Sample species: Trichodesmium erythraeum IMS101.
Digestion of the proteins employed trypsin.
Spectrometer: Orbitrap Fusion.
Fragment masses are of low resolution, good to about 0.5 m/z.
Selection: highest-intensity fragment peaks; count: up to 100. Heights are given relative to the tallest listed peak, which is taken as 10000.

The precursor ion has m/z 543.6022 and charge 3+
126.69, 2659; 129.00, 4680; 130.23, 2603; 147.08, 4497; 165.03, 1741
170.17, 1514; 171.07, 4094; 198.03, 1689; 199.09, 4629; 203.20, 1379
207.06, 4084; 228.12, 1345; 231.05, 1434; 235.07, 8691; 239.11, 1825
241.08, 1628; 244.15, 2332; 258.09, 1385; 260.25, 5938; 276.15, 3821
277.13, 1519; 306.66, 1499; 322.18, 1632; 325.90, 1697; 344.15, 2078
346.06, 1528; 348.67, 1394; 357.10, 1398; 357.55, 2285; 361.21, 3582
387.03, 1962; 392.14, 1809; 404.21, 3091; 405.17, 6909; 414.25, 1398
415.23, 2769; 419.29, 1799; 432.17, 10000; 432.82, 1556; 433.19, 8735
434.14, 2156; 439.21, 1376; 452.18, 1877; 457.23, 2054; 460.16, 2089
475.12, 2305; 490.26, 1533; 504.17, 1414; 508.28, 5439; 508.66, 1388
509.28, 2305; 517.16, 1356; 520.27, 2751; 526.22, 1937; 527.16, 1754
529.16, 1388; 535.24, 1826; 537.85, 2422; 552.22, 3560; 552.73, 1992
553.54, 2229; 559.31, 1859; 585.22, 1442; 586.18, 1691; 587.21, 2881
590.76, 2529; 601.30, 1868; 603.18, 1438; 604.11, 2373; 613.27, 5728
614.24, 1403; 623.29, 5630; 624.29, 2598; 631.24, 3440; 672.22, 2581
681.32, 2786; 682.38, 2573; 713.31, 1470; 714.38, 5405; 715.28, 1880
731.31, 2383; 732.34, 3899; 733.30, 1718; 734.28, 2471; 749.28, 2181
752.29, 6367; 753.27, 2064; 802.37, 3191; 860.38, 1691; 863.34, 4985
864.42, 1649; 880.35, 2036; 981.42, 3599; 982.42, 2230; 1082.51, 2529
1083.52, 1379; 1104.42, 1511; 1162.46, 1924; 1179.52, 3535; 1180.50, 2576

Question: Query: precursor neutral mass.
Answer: It is 1627.785 Da, since (m/z − 1.00728) × 3 gives that value.

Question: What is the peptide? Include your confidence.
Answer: QSPHPTTQEDFTLK
Estimated confidence: 99%

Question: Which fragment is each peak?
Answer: 129.00: y1-H2O, 147.08: y1, 198.03: b2-H2O, 260.25: y2, 344.15: y3-NH3, 361.21: y3, 439.21: b8++, 490.26: y4-H2O, 504.17: b9++, 508.28: y4, 537.85: parent-H2O+++, 552.22: b10-H2O++, 590.76: y10++, 623.29: y5, 624.29: y5 isotope, 631.24: b6-NH3, 731.31: b7-H2O, 749.28: b7, 752.29: y6, 753.27: y6 isotope, 880.35: y7, 981.42: y8, 982.42: y8 isotope, 1082.51: y9, 1083.52: y9 isotope, 1179.52: y10, 1180.50: y10 isotope

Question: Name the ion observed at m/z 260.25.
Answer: The peak at m/z 260.25 comes from y2, that is, the last 2 residues (LK), charge 1+.

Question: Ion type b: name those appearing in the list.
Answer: b7, b8 and b9.

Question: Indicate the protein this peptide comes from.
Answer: Uncharacterized protein (Tery_4623, Q10VX9), residues 143 to 156.